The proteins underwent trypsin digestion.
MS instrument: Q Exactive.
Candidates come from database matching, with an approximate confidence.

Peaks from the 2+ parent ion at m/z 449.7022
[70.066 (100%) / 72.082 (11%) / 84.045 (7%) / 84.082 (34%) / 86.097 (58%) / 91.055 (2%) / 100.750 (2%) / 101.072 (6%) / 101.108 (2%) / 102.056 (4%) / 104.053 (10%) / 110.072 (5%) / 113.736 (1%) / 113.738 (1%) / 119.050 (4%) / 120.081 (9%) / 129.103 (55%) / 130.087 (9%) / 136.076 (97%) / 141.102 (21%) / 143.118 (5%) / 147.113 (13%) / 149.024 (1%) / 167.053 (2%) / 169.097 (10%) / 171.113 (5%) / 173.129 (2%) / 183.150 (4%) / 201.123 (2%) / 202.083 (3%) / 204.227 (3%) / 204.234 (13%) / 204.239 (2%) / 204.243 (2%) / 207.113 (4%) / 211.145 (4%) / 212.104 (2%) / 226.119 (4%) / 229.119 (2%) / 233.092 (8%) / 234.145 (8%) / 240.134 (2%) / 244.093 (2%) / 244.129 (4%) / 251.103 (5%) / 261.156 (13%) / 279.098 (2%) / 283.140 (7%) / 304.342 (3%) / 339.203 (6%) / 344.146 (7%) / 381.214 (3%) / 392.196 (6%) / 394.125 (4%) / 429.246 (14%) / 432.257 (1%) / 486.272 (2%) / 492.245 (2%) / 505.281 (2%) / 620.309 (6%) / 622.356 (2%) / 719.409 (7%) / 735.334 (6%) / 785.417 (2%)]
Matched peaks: {"84.082": "immonium K-NH3", "86.097": "immonium L/I", "101.108": "immonium K", "104.053": "immonium M", "129.103": "y1-H2O+", "130.087": "y1-NH3+", "136.076": "immonium Y", "147.113": "y1+", "244.129": "y2-NH3+", "251.103": "a2+", "261.156": "y2+", "279.098": "b2+", "344.146": "int. DDL", "392.196": "y3+", "394.125": "b3+", "505.281": "y4+", "620.309": "y5+", "735.334": "y6+"}
Best candidate: YDDLMNK 99%
Mods: none | Elemental formula: C38H59N9O14S | Mass error: -0.4 ppm | Share of listed intensity explained: 52% | Cleavages seen: 6 of 6 | Precursor neutral mass: 897.390 Da | Stretches of unproven order: none